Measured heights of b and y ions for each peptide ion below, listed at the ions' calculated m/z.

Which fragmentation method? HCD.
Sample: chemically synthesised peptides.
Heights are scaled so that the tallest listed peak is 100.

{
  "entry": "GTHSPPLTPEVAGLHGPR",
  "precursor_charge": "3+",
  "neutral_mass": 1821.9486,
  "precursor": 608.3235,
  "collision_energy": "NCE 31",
  "mz": [720.902, 516.783, 1032.558, 707.395, 636.358, 806.463, 383.167, 791.405, 329.193, 296.135, 466.252, 935.506, 690.357, 567.307, 175.119, 672.375, 403.735, 1017.500, 354.201, 579.336, 233.630, 272.172, 318.682, 396.206, 764.418, 289.140, 509.254, 1133.606, 444.732, 468.257, 679.359, 1343.743, 480.220, 558.788, 1244.627],
  "I": [100, 76, 73, 67, 55, 43, 41, 31, 23, 22, 22, 22, 20, 16, 14, 14, 12, 12, 10, 9, 8, 8, 8, 8, 8, 7, 7, 6, 3, 3, 3, 3, 2, 2, 2],
  "ion": ["y(14)^2+", "y(10)^2+", "y(10)", "y(7)", "y(6)", "y(8)", "b(4)", "b(8)", "y(3)", "b(3)", "y(4)", "y(9)", "b(7)", "y(11)^2+", "y(1)", "y(13)^2+", "y(8)^2+", "b(10)", "y(7)^2+", "y(5)", "y(4)^2+", "y(2)", "y(6)^2+", "b(8)^2+", "y(15)^2+", "b(6)^2+", "b(10)^2+", "y(11)", "b(9)^2+", "y(9)^2+", "b(14)^2+", "y(13)", "b(5)", "b(11)^2+", "b(13)"]
}

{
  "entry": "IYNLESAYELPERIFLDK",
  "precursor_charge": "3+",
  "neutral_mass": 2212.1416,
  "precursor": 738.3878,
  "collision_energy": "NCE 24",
  "mz": [969.004, 855.441, 790.920, 911.983, 1050.536, 277.155, 391.198, 747.404, 711.885, 846.436, 504.282, 1017.573, 147.113, 509.290, 633.324, 262.140, 565.832, 630.353, 1130.657],
  "I": [100, 50, 30, 29, 27, 18, 17, 9, 8, 6, 5, 5, 3, 3, 3, 2, 2, 2, 2],
  "ion": ["y(16)^2+", "y(14)^2+", "y(13)^2+", "y(15)^2+", "y(17)^2+", "b(2)", "b(3)", "y(12)^2+", "y(11)^2+", "b(14)^2+", "b(4)", "y(8)", "y(1)", "y(8)^2+", "b(5)", "y(2)", "y(9)^2+", "y(10)^2+", "y(9)"]
}

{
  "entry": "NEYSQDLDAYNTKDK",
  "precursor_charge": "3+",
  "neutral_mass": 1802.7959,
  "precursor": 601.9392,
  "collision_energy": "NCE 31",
  "mz": [244.093, 699.331, 954.453, 780.862, 605.325, 839.426, 768.389, 147.113, 407.156, 1182.564, 494.188, 491.282, 262.140, 655.815, 1067.537, 591.786, 420.217, 477.730, 390.235, 534.272, 737.274, 384.698, 845.384, 1310.622, 1397.654, 303.166, 1414.576],
  "I": [100, 69, 57, 51, 43, 42, 37, 31, 30, 27, 24, 23, 22, 20, 19, 18, 17, 16, 14, 14, 11, 9, 4, 4, 4, 3, 2],
  "ion": ["b(2)", "y(12)^2+", "y(8)", "y(13)^2+", "y(5)", "y(7)", "y(6)", "y(1)", "b(3)", "y(10)", "b(4)", "y(4)", "y(2)", "y(11)^2+", "y(9)", "y(10)^2+", "y(7)^2+", "y(8)^2+", "y(3)", "y(9)^2+", "b(6)", "y(6)^2+", "y(14)^2+", "y(11)", "y(12)", "y(5)^2+", "b(12)"]
}